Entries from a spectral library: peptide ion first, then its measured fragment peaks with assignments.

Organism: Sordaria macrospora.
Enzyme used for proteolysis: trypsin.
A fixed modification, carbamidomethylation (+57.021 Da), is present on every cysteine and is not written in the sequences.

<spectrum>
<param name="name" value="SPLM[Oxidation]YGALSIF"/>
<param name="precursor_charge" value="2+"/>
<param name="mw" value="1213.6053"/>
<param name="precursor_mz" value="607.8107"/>
<mz>86.095 120.081 126.465 126.485 126.501 129.103 166.086 173.129 183.113 201.124 218.875 247.201 279.171 286.150 292.093 358.178 445.213 497.203 543.978 547.899 552.238 649.305 665.290 672.327 718.329 736.329 762.384 785.427 788.329 821.433 849.417 854.435 872.449 918.435</mz>
<relInt>10000 3716 216 230 197 212 3594 693 429 847 164 184 365 166 212 815 1140 324 225 212 310 450 256 314 371 1814 321 350 424 463 451 552 253 1528</relInt>
<ion>"immonium L/I" "immonium F" "" "" "" "" "y1" "LS-CO internal" "LS-H2O internal" "LS internal" "" "" "y2" "" "" "PLM[Oxidation] internal" "b4" "" "" "" "" "PLM[Oxidation]YGA internal" "b6" "" "b7-H2O" "b7" "" "" "" "" "b8" "" "b9-CH4SO" "b9-H2O"</ion>
</spectrum>
Confidence: 0.95

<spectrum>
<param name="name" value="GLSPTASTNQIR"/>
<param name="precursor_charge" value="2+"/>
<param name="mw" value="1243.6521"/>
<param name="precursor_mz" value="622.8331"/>
<mz>86.096 126.455 129.102 143.118 145.097 155.080 157.097 171.112 173.091 175.118 181.097 185.092 185.128 199.107 201.124 213.123 224.100 240.133 242.112 250.118 252.133 258.145 268.129 270.144 286.139 288.203 311.170 321.154 329.180 339.165 357.176 396.184 416.260 427.728 436.732 445.740 476.250 485.256 494.263 509.268 519.767 528.773 530.303 537.777 549.296 557.281 631.350 682.352 700.364 701.341 718.377 771.409 772.383 789.419 818.376 854.447 872.455 873.445 890.467 891.460 900.449 969.510 987.517 1074.548</mz>
<relInt>1326 186 387 3110 305 175 1157 6274 329 1500 920 1235 249 2216 167 384 262 423 217 144 891 1904 634 567 486 725 238 170 206 692 543 139 413 160 1704 151 318 977 7930 227 736 1780 1472 1083 151 159 3049 219 214 175 9189 206 175 10000 133 201 812 156 8623 571 1938 635 7969 1550</relInt>
<ion>"immonium L/I" "" "" "a2" "TA-CO internal" "TA-H2O internal" "SP-CO internal" "b2" "TA internal" "y1" "PT-H2O internal" "SP internal" "" "PT internal" "LS internal" "" "" "b3-H2O" "" "" "PTA-H2O internal" "b3" "SPT-H2O internal" "PTA internal" "SPT internal" "y2" "" "" "" "" "SPTA internal" "" "y3" "" "y8-H2O^2" "y8^2" "" "y9-H2O^2" "y9^2" "b6-H2O" "" "y10-H2O^2" "y4" "y10^2" "" "" "y5" "" "" "" "y6" "y7-H2O" "" "y7" "" "" "y8-H2O" "y8-NH3" "y8" "" "" "y9-H2O" "y9" "y10"</ion>
</spectrum>
Confidence: 0.99

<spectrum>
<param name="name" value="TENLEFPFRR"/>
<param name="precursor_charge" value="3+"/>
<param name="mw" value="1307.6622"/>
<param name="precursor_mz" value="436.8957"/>
<mz>101.071 102.055 112.087 115.050 120.081 129.102 132.081 136.076 140.071 143.118 147.113 158.081 168.066 173.129 175.119 183.113 185.093 185.165 200.139 203.103 211.108 213.087 215.139 226.082 228.134 231.097 243.133 244.094 246.124 249.124 274.119 279.661 288.174 294.146 317.146 317.176 348.118 357.177 373.166 417.224 419.241 426.229 485.250 515.311 545.280 548.298 558.316 575.342 586.798 600.278 604.315 609.796 677.337 705.383 722.408 834.424 851.447 904.465 922.476 964.535 974.515 1061.552 1078.577 1189.609</mz>
<relInt>466 749 428 327 750 267 446 803 1490 322 237 188 974 257 1986 258 1012 220 1421 4019 170 283 212 191 986 1469 347 279 1169 178 361 247 733 202 249 336 182 629 635 437 169 1193 662 200 324 201 1609 972 168 2595 2094 427 240 1519 4192 851 398 305 333 2327 497 1989 10000 2018</relInt>
<ion>"" "immonium E" "immonium R-NH3" "" "immonium F" "" "" "" "" "" "" "" "" "" "y1" "" "" "" "NL-CO internal" "a2" "" "b2-H2O" "LE-CO internal" "EN-H2O internal" "NL internal" "b2" "LE internal" "EN internal" "" "" "" "y4-NH3^2" "y4^2" "" "a3" "" "" "ENL internal" "" "y6-H2O^2" "" "y6^2" "" "" "" "FPFR internal" "y4-NH3" "y4" "" "" "y9^2" "" "" "y5-NH3" "y5" "y6-NH3" "y6" "" "" "y7" "" "y8-NH3" "y8" "y9-H2O"</ion>
</spectrum>
Confidence: 0.99

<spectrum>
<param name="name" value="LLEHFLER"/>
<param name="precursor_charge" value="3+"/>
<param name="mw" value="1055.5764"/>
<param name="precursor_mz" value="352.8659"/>
<mz>84.081 86.097 102.055 110.071 120.081 129.103 138.066 158.092 175.119 199.180 215.138 221.104 226.154 227.176 233.164 239.114 243.133 244.165 249.098 250.082 257.140 267.108 285.135 287.134 304.160 351.190 362.184 380.192 396.165 415.710 417.244 444.284 454.244 454.735 472.254 527.264 547.292 564.313 591.349 701.373 812.404 830.420</mz>
<relInt>141 10000 149 2211 829 129 150 121 1335 1218 1075 992 114 179 426 171 420 889 1693 118 282 834 323 137 638 3105 238 704 462 511 2220 275 180 103 881 275 201 6060 490 2139 1412 421</relInt>
<ion>"" "immonium L/I" "immonium E" "immonium H" "immonium F" "" "" "y1-NH3" "y1" "a2" "LE-CO internal" "" "" "b2" "" "EH-CO internal" "LE internal" "" "EH-H2O internal" "" "HF-CO internal" "EH internal" "HF internal" "y2-NH3" "y2" "y5^2" "LEH-H2O internal" "LEH internal" "" "y6^2" "y3" "" "" "" "y7^2" "LEHF internal" "y4-NH3" "y4" "" "y5" "y6-H2O" "y6"</ion>
</spectrum>
Confidence: 0.99

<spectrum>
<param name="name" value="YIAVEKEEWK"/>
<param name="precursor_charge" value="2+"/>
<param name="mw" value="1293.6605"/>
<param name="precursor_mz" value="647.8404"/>
<mz>102.055 110.071 129.102 130.086 136.076 143.118 147.113 159.092 171.113 185.128 196.526 197.165 201.123 216.135 233.132 234.145 240.134 242.186 249.160 253.128 258.144 277.154 286.139 300.156 333.192 343.161 348.192 363.189 371.228 387.186 399.223 444.224 462.230 474.245 509.764 526.250 528.267 557.292 566.307 573.271 582.797 591.302 615.298 625.320 686.336 696.356 719.373 725.360 811.380 830.405 833.440 844.425 848.413 872.413 924.470 947.482 962.481 1000.512 1018.520 1034.471 1035.495 1042.543 1053.511 1131.600</mz>
<relInt>238 199 7993 639 5205 738 1126 272 513 246 347 220 196 257 720 1243 710 944 9829 219 437 3247 545 291 1787 203 2074 461 972 285 424 397 369 469 2423 1375 293 507 889 404 349 2517 200 475 1345 1150 1713 511 1243 422 275 393 3115 1007 1824 2749 551 488 10000 212 834 198 4692 274</relInt>
<ion>"immonium E" "" "y1-H2O" "y1-NH3" "immonium Y" "AV-CO internal" "y1" "immonium W" "AV internal" "IA internal" "" "" "" "" "" "" "EK-H2O internal" "" "a2" "" "EK internal" "b2" "" "AVE internal" "y2" "" "b3" "" "" "EKE internal" "" "y3-H2O" "y3" "y7^2" "y8^2" "" "" "" "y9^2" "y4-H2O" "" "" "" "" "" "" "y5" "" "" "y6-H2O" "b7" "" "y6" "" "" "y7" "b8" "y8-H2O" "y8" "" "" "" "" "y9"</ion>
</spectrum>
Confidence: 0.99

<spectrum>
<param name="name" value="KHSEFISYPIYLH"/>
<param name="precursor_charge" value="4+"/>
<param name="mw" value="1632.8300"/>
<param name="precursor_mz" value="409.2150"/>
<mz>119.046 120.081 129.103 130.086 136.075 147.112 156.077 157.096 159.091 175.107 183.113 183.149 200.140 201.123 205.097 211.108 211.144 223.108 231.123 233.165 244.165 249.133 249.160 251.150 266.161 269.160 277.153 322.184 353.194 374.208 378.697 397.192 406.208 406.700 414.214 432.223 459.296 469.257 482.749 487.293 501.207 545.306 611.289 612.281 616.323 629.307 642.360 681.299 698.323 714.390 716.334 717.348 724.367 742.387 747.346 794.381 801.419 811.410 829.418 844.372 860.432 861.392 879.395 992.484</mz>
<relInt>607 1501 517 249 10000 179 8232 158 204 183 225 1526 230 217 151 172 936 450 282 280 172 181 557 470 344 1813 452 280 248 1304 221 238 189 176 252 3472 360 323 129 152 147 1333 158 150 966 607 2615 239 999 734 897 315 138 395 475 268 500 1619 1847 238 158 588 385 363</relInt>
<ion>"" "immonium F" "" "" "immonium Y" "" "y1" "" "" "" "IS-H2O internal" "PI-CO internal" "" "IS internal" "" "" "PI internal" "" "" "" "" "b2-NH3" "IY-CO internal" "y2-H2O" "b2" "y2" "IY internal" "" "b3" "YPI internal" "" "" "b7-H2O^2" "b7-NH3^2" "y3-H2O" "y3" "" "" "" "PIYL internal" "HSEF internal" "y4" "b5-H2O" "b5-NH3" "" "b5" "y5" "" "" "a6" "" "" "" "b6" "" "" "a7" "b7-H2O" "b7" "" "" "" "" "b8"</ion>
</spectrum>
Confidence: 0.99